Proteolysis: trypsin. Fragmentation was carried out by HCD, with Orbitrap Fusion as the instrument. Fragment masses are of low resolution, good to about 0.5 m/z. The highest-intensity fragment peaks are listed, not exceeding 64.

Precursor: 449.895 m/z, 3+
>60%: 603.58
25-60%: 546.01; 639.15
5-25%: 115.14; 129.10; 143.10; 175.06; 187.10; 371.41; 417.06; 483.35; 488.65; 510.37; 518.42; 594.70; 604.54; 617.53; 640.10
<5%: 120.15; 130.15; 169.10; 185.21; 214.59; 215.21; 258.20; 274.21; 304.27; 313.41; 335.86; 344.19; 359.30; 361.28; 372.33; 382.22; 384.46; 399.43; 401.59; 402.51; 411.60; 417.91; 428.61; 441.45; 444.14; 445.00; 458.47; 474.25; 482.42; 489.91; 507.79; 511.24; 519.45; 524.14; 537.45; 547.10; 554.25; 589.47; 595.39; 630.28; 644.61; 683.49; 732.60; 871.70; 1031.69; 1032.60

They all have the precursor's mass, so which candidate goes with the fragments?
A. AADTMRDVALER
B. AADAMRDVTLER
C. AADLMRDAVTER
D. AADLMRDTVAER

Choice B (AADAMRDVTLER). Match counts for b and y ions: 11 for A, 13 for B, 8 for C and 9 for D.

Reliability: firm
Explained peaks:
175.06 → y1
304.27 → y2
518.42 → y4
617.53 → y5
732.60 → y6
445.00 → y7^2+
510.37 → y8^2+
546.01 → y9^2+
603.58 → y10^2+
639.15 → y11^2+
143.10 → b2
258.20 → b3
115.14 → a2
519.45 → y4 iso1